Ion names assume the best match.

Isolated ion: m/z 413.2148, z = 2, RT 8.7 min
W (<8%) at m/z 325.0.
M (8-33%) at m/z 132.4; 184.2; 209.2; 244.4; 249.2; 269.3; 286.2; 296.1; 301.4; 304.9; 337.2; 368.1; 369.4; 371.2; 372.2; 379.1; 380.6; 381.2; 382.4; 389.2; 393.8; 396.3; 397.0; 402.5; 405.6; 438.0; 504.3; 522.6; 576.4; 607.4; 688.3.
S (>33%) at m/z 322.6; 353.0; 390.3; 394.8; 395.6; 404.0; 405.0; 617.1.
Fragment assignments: y4 at 389.2; y5 at 504.3; y6 at 617.1; y7 at 688.3; b2 at 209.2; prec-H2O(2+) at 404.0
Possible identities:
1. HAIDNGAK [confident]
Modifications: none; Calculated monoisotopic mass: 824.4141 Da; Precursor mass error: +1.2 ppm; Neutral mass: 824.415 Da

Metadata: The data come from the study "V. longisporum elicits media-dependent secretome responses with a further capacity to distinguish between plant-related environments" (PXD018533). Organism(s): Verticillium longisporum. The study compares the secreted proteins (exoproteome) of the vascular plant pathogen Verticillium longisporum grown in different media, including non-plant media, pectin-rich simulated xylem medium and xylem sap extracted from Brassica napus. Pre-grown mycelium was shifted into each medium for four days, and supernatant proteins were analysed by gel-based label-free LC-MS/MS. Experimental condition: strain: Vl43; material: culture supernatant (exoproteome); medium: simulated xylem medium; time: 4 days in test medium after 4 days pre-culture. Digested with trypsin. Which instrument and fragmentation? LTQ Orbitrap Velos and CID. Expect fragment mass errors of up to 0.5 m/z.